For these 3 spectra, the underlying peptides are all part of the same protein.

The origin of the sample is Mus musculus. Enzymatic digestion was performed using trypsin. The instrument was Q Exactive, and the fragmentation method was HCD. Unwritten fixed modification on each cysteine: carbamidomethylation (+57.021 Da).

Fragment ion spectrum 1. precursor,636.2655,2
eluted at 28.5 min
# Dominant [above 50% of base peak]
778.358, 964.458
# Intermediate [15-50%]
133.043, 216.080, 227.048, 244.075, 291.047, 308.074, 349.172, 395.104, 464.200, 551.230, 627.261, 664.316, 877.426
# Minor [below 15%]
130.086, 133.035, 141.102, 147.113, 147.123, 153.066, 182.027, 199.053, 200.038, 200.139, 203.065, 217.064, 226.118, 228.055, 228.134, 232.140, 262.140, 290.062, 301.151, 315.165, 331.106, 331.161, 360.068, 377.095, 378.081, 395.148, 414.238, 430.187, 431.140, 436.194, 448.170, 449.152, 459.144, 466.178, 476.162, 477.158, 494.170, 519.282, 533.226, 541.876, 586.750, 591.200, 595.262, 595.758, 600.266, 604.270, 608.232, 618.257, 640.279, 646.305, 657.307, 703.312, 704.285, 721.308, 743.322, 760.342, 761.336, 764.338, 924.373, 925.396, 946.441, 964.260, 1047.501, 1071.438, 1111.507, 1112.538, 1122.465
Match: CM[Oxidation]SVNLSDSDK - 0.99
Assigned peaks: 130.086 [y1-NH3], 133.043 [a1], 147.113 [y1], 200.139 [internal NL-CO], 203.065 [internal SD], 228.134 [internal NL], 244.075 [b2-CH4SO], 262.140 [y2], 290.062 [b2-H2O], 301.151 [internal SVN], 308.074 [b2], 315.165 [internal NLS], 331.106 [b3-CH4SO], 331.161 [y3-H2O], 349.172 [y3], 377.095 [b3-H2O], 395.104 [b3], 414.238 [internal SVNL], 464.200 [y4], 466.178 [a4], 476.162 [b4-H2O], 494.170 [b4], 533.226 [y5-H2O], 551.230 [y5], 604.270 [precursor-CH4SO²⁺], 627.261 [precursor-H2O²⁺], 646.305 [y6-H2O], 657.307 [b6-CH4SO], 664.316 [y6], 721.308 [b6], 760.342 [y7-H2O], 761.336 [y7-NH3], 778.358 [y7], 877.426 [y8], 946.441 [y9-H2O], 964.458 [y9], 1047.501 [y10-CH4SO]

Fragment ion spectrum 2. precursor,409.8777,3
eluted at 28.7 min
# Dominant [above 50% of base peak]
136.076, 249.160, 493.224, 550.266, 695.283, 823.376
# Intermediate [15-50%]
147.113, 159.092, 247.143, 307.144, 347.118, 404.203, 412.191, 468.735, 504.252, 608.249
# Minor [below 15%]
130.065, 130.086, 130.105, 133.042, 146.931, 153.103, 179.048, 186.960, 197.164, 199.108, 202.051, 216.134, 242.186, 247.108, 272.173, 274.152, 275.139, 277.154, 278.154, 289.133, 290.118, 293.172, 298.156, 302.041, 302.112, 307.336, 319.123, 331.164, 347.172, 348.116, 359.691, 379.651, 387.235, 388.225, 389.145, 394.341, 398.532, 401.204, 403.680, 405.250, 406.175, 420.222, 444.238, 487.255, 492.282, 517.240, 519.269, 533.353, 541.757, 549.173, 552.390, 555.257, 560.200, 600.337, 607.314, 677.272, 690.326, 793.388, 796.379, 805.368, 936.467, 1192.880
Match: KYLKSDWCK - 0.99
Assigned peaks: 130.086 [y1-NH3], 133.042 [immonium C(cam)], 136.076 [immonium Y], 147.113 [y1], 159.092 [immonium W], 216.134 [internal KS], 242.186 [internal LK], 249.160 [internal YL-CO], 274.152 [b2-H2O], 275.139 [b2-NH3], 277.154 [internal YL], 289.133 [y2-H2O], 290.118 [y2-NH3], 302.112 [internal DW], 307.144 [y2], 319.123 [internal WC-CO], 331.164 [internal KSD], 347.118 [internal WC], 359.691 [b6-NH3²⁺], 387.235 [b3-H2O], 388.225 [b3-NH3], 389.145 [internal SDW], 403.680 [y6-NH3²⁺], 404.203 [precursor-NH3³⁺], 405.250 [b3], 412.191 [y6²⁺], 468.735 [y7²⁺], 492.282 [internal YLKS], 493.224 [y3], 517.240 [internal KSDW], 541.757 [y8-NH3²⁺], 549.173 [internal SDWC], 550.266 [y8²⁺], 608.249 [y4], 677.272 [y5-H2O], 695.283 [y5], 805.368 [y6-H2O], 823.376 [y6], 936.467 [y7]

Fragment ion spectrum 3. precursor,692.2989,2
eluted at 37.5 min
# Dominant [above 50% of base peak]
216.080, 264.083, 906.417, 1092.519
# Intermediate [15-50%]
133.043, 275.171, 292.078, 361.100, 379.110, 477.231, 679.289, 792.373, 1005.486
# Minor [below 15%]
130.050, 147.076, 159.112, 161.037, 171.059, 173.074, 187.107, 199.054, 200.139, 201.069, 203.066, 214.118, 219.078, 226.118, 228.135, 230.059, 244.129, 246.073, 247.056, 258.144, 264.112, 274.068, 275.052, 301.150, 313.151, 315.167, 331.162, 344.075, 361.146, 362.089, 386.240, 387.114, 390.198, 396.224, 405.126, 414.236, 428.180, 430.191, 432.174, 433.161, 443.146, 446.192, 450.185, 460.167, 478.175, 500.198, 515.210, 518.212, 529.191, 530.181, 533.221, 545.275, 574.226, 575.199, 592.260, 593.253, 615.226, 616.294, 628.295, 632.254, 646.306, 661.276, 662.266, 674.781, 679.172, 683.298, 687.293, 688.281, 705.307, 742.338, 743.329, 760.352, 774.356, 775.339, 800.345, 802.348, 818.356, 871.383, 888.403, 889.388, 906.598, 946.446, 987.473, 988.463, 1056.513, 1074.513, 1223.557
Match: CMSVNLSDSDKQ - 0.99
Assigned peaks: 130.050 [y1-NH3], 133.043 [a1], 147.076 [y1], 159.112 [internal SV-CO], 187.107 [internal SV], 200.139 [internal NL-CO], 201.069 [internal MS-H2O], 203.066 [internal SD], 214.118 [internal VN], 219.078 [internal MS], 228.135 [internal NL], 244.129 [internal DK], 258.144 [y2-NH3], 264.083 [a2], 274.068 [b2-H2O], 275.171 [y2], 292.078 [b2], 301.150 [internal SVN], 313.151 [internal SDK-H2O], 315.167 [internal NLS], 331.162 [internal SDK], 361.100 [b3-H2O], 379.110 [b3], 390.198 [y3], 405.126 [internal SDSD], 414.236 [internal SVNL], 430.191 [internal NLSD], 450.185 [a4], 460.167 [b4-H2O], 477.231 [y4], 478.175 [b4], 575.199 [b5-NH3], 592.260 [y5], 661.276 [y6-H2O], 662.266 [y6-NH3], 679.289 [y6], 683.298 [precursor-H2O²⁺], 687.293 [b6-H2O], 688.281 [b6-NH3], 705.307 [b6], 774.356 [y7-H2O], 775.339 [y7-NH3], 792.373 [y7], 888.403 [y8-H2O], 889.388 [y8-NH3], 906.417 [y8], 987.473 [y9-H2O], 988.463 [y9-NH3], 1005.486 [y9], 1074.513 [y10-H2O], 1092.519 [y10], 1223.557 [y11]

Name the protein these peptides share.
Gremlin-2 (Grem2, O88273).

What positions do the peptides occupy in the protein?
KYLKSDWCK (66-74), CMSVNLSDSDK (157-167), CMSVNLSDSDKQ (157-168).

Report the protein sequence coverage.
The coverage comes to 21 of 168 residues, or 12%.